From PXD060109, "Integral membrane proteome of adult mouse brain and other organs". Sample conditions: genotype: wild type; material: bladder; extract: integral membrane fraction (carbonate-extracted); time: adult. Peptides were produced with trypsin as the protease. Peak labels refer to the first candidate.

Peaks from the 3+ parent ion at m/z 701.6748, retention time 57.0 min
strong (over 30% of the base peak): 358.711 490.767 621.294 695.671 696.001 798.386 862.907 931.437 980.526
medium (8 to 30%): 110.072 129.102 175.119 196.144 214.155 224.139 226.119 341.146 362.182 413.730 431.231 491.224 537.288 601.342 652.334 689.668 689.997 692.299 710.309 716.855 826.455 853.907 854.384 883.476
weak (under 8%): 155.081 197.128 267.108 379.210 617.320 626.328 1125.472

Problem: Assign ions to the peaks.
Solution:
- y1 +R, 175.119
- y5++, 358.711
- y8++ +LED, 537.288
- y10++ +TE, 652.334
- y11++ +E, 716.855
- y12++ +Y, 798.386
- y13++ +E, 862.907
- y14++ +H, 931.437
- y14+++, 621.294
- b3 +QLH, 379.210
- y13-H2O++, 853.907
- b2-H2O, 224.139
- b3-NH3, 362.182
- b4-NH3, 491.224
- a2, 214.155
- prec-H2O+++, 695.671
- prec-NH3+++, 696.001
- internal HE, 267.108
- imm. H, 110.072

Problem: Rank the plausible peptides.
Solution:
- QLHEYETELEDERKQR | high